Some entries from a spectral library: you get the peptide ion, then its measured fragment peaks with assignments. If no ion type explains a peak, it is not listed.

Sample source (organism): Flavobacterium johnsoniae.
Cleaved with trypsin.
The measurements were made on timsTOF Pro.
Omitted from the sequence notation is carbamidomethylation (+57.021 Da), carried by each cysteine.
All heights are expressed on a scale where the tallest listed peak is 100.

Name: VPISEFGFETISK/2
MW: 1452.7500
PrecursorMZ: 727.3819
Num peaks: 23
234.145 2 y2
310.213 4 b3
397.244 2 b4
448.275 4 y4
498.292 3 a5
508.280 3 b5-18
526.287 5 b5
577.319 3 y5
629.321 3 y11^2
668.839 2 y12-18^2
673.354 5 b6
724.397 5 y6
781.410 10 y7
859.433 4 b8-18
877.447 1 b8
928.478 6 y8
1057.524 3 y9
1107.534 3 b10
1144.557 9 y10
1145.553 11 y10 isotope
1257.625 6 y11
1354.690 51 y12
1453.760 100 p
Match confidence: 99%

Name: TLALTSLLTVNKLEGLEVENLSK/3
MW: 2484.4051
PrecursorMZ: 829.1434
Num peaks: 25
268.162 9 b3-18
286.175 26 b3
300.153 3 internal-LEG
444.249 6 y4-17
461.272 8 y4
482.297 10 b5-18
494.764 5 y9^2
500.316 5 b5
569.332 5 b6-18
573.288 4 y5-17
682.405 5 b7-18
689.382 5 y6
700.417 9 b7
736.896 3 y13^2
795.493 4 b8-18
818.421 22 y7
836.970 4 y15^2
893.507 9 y16^2
988.527 25 y9
1117.568 10 y10
1672.894 9 y15
1986.109 36 y18
2087.158 94 y19
2200.235 23 y20
2271.279 100 y21
Match confidence: 99%

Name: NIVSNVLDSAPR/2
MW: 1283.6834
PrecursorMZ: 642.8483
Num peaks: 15
272.171 18 y2
327.197 10 b3
343.205 2 y3
400.216 3 internal-VSNV
414.234 8 b4
430.243 8 y4
545.267 50 y5
610.324 13 b6-17
640.343 6 y6-18
658.348 47 y6
757.420 4 y7
871.451 33 y8
958.496 57 y9
1040.533 8 y10-17
1057.559 100 y10
Match confidence: 99%

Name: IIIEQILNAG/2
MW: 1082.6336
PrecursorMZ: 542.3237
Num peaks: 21
227.173 5 b2
261.116 6 y3
340.257 9 b3
341.216 11 internal-ILN
357.176 4 y4-17
371.191 35 internal-IEQ
374.205 7 y4
451.292 6 b4-18
469.300 9 b4
470.258 5 y5-17
484.276 62 internal-IIEQ
487.294 2 y5
579.355 6 b5-18
580.342 7 b5-17
597.362 100 b5
682.446 22 a6
693.416 15 b6-17
710.446 51 b6
823.528 17 b7
937.560 21 b8
953.543 4 y9-17
Match confidence: 99%

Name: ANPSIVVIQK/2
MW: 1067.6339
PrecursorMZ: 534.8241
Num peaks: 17
275.174 3 y2
298.177 8 internal-PSI
300.195 4 internal-SIV
352.163 8 b4-18
353.144 4 b4-17
388.263 2 y3
397.244 1 internal-PSIV
470.296 5 y4-17
487.324 10 y4
496.314 4 internal-PSIVV
499.304 4 y9^2
565.300 9 b6-17
586.394 9 y5
699.467 7 y6
786.510 23 y7
865.549 14 y8-18
883.560 100 y8
Match confidence: 99%

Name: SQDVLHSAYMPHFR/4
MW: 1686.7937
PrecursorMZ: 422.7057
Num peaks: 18
225.097 6 internal-HS
235.117 3 internal-PH
251.149 6 internal-LH
322.138 2 internal-SAY
322.184 11 y2
331.666 5 b6-18^2
442.216 24 y3-17
459.246 41 y3
538.283 4 y4-18
539.270 24 y4-17
556.295 100 y4
573.269 7 y9^2
663.309 16 b6-17
687.336 18 y5
850.388 7 y6
921.434 8 y7
990.470 4 y8-18
1008.473 28 y8
Match confidence: 99%